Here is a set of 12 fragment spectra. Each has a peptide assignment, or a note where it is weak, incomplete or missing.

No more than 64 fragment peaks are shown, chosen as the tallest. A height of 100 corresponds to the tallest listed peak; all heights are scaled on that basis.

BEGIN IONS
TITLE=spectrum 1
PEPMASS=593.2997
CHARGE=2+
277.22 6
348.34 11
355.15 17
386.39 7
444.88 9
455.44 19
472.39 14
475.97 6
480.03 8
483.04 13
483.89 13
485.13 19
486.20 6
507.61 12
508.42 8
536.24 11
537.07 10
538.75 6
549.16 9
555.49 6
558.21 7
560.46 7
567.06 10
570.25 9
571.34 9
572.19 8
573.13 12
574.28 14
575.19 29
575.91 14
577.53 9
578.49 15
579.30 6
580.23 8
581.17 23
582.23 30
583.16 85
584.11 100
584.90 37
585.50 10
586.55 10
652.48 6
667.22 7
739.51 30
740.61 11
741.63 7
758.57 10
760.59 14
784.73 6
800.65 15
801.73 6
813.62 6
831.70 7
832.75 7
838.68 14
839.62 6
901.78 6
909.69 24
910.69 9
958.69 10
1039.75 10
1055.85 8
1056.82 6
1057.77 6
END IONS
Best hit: no peptide assigned

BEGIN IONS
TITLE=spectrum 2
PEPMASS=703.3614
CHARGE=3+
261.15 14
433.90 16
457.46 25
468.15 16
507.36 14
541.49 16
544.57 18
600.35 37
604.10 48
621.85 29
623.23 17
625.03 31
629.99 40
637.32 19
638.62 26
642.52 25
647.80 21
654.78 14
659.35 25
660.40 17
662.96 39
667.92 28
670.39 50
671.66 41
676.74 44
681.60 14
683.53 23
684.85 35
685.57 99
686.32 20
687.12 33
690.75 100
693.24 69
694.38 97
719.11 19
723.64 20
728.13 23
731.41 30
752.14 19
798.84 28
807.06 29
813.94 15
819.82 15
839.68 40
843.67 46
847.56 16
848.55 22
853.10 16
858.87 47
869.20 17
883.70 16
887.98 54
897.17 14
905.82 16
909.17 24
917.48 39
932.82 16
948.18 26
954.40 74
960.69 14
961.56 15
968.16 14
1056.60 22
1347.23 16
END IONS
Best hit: no peptide assigned

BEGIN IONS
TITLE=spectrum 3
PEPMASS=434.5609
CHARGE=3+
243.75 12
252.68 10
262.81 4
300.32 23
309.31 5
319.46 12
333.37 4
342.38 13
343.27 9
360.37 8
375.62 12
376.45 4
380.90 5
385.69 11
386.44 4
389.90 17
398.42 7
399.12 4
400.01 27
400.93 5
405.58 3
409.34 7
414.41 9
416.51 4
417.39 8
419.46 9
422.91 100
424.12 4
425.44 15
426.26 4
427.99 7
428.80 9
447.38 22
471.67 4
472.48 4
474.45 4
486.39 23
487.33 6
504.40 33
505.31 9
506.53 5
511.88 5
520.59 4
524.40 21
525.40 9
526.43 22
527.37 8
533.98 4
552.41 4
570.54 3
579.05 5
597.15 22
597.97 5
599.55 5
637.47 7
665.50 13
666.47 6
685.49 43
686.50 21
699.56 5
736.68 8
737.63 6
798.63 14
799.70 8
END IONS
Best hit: KFFFDLGSNAR - 0.50; none of these - 0.50
Explained peaks:
* 252.68 = y5^2+
* 300.32 = y6-H2O^2+
* 309.31 = y6^2+
* 360.37 = y3
* 400.01 = b6^2+
* 419.46 = b7-H2O^2+
* 447.38 = y4
* 486.39 = y5-H2O
* 504.40 = y5
* 505.31 = y5 13C
* 552.41 = b4-H2O
* 570.54 = b4
* 685.49 = b5
* 686.50 = b5 13C
* 798.63 = b6
* 799.70 = b6 13C

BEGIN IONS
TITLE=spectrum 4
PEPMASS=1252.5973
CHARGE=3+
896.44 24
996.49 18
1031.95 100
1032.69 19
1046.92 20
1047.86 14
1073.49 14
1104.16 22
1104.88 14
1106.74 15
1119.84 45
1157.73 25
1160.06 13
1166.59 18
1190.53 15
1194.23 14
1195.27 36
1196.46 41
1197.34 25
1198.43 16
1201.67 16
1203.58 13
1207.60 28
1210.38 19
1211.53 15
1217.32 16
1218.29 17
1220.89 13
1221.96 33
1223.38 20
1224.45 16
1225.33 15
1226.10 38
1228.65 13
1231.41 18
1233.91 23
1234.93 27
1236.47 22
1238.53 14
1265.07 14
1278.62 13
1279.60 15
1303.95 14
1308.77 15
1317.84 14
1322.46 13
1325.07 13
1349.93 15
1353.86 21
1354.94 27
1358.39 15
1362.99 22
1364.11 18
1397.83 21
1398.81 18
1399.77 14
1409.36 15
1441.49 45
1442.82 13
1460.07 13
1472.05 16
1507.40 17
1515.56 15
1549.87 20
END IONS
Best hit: unassigned

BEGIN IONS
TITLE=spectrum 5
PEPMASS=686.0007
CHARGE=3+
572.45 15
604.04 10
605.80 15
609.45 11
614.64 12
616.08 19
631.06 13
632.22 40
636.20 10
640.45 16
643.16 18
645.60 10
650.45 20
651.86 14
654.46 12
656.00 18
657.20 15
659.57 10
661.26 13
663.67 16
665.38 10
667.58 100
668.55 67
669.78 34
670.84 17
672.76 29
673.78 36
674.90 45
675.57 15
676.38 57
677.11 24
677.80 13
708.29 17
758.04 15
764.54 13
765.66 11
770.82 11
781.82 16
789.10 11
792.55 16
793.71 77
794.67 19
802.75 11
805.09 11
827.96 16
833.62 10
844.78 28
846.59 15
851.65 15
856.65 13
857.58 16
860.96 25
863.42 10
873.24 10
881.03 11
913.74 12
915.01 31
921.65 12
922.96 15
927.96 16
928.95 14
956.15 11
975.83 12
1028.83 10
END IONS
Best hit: no confident match

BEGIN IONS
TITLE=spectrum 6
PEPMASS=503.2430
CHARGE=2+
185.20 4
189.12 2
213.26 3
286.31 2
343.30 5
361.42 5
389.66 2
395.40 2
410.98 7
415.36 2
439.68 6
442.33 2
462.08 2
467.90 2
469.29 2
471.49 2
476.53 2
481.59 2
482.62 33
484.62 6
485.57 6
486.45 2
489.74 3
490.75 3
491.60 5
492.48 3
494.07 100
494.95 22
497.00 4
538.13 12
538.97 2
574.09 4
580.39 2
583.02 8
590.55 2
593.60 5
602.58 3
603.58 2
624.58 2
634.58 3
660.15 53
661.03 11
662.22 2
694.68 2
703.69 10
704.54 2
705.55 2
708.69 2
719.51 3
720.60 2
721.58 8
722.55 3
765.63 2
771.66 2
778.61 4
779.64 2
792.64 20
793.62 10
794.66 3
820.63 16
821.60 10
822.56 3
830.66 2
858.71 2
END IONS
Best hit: not identified

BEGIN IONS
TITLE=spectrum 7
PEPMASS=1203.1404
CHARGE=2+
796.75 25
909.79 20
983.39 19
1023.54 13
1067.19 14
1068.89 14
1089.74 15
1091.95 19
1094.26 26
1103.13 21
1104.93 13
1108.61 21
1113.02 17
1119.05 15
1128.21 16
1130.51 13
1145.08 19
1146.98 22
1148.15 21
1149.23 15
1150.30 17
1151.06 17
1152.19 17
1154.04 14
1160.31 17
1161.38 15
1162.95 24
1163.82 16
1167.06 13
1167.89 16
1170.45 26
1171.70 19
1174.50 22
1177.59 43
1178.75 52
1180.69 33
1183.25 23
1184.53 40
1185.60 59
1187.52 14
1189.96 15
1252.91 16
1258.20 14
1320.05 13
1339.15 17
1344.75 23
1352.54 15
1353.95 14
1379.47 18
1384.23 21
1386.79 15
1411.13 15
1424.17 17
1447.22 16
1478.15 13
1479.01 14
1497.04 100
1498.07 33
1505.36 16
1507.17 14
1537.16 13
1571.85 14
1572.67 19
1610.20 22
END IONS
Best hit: unknown

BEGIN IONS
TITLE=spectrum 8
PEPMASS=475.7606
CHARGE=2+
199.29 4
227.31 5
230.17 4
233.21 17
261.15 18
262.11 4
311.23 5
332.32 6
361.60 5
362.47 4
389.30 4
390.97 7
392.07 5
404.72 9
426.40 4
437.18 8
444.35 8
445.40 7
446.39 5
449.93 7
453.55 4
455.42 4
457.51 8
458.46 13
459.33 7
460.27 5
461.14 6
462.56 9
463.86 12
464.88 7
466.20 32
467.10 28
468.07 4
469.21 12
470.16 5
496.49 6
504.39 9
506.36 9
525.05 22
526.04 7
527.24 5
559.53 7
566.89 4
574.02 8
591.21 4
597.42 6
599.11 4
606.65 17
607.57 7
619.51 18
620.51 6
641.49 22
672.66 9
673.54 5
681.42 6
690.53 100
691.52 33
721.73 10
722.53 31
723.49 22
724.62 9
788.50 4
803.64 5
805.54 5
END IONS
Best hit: unidentified

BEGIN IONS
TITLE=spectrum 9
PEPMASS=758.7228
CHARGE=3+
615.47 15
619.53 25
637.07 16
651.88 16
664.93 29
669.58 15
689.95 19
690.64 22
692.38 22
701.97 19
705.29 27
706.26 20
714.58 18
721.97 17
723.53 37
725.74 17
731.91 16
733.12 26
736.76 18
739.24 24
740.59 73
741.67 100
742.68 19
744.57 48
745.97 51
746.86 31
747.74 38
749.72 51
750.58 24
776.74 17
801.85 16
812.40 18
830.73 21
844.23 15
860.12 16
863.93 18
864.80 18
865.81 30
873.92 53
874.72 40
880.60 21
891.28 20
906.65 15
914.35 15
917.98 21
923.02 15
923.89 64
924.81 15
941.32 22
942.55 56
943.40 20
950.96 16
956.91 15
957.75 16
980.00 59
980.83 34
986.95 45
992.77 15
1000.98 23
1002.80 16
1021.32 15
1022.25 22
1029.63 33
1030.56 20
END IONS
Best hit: no confident match

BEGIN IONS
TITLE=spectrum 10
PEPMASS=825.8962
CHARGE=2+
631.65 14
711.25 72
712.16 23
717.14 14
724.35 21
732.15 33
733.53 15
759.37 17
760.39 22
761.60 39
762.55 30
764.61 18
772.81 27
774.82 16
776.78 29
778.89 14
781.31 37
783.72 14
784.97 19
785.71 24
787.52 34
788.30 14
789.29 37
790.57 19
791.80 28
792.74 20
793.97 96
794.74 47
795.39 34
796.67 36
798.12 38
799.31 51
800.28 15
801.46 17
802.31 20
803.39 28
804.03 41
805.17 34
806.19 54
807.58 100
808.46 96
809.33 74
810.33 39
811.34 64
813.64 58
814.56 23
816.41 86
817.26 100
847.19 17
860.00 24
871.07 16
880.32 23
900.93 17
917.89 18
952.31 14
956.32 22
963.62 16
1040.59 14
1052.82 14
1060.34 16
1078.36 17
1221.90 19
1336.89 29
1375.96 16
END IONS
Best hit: no reliable match

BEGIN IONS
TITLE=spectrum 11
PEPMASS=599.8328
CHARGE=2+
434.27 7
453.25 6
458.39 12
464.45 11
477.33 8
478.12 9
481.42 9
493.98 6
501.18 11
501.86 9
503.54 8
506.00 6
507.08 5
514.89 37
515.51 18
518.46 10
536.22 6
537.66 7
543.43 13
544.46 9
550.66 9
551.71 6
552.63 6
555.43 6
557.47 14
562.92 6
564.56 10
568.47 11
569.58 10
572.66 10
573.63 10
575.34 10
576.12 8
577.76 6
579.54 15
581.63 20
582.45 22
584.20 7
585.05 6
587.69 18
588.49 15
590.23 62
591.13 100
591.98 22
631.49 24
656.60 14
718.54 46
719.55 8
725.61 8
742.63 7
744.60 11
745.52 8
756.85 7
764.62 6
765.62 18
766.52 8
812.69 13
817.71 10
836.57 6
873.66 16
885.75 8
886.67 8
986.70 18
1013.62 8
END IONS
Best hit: unassigned

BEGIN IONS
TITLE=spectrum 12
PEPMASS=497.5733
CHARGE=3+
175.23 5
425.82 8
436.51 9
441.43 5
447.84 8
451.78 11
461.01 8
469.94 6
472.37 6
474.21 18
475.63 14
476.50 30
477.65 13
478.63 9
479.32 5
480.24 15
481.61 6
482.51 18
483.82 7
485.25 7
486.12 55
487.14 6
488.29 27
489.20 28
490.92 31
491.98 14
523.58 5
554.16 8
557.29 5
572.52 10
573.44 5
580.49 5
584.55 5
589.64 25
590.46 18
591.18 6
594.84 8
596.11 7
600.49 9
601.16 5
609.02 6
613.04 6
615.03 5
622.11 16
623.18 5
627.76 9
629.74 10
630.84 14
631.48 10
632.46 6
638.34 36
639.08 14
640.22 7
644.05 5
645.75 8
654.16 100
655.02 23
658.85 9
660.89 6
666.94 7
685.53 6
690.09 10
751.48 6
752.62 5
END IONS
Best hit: ALEGSSDEEELRR - 0.30; none of these - 0.70
Explained peaks:
* 175.23 = y1
* 436.51 = y11^3+
* 474.21 = y7^2+ or y12^3+
* 589.64 = y10^2+
* 654.16 = y11^2+
* 658.85 = b12^2+

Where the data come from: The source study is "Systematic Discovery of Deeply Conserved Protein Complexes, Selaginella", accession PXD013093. The analysed material came from Selaginella moellendorffii. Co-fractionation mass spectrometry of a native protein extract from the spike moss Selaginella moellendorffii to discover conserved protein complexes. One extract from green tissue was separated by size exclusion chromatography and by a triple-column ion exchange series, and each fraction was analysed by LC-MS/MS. Proteins were cut into peptides with trypsin. Which instrument? Orbitrap Fusion Lumos. MS2 resolution: low (0.5 m/z tolerance).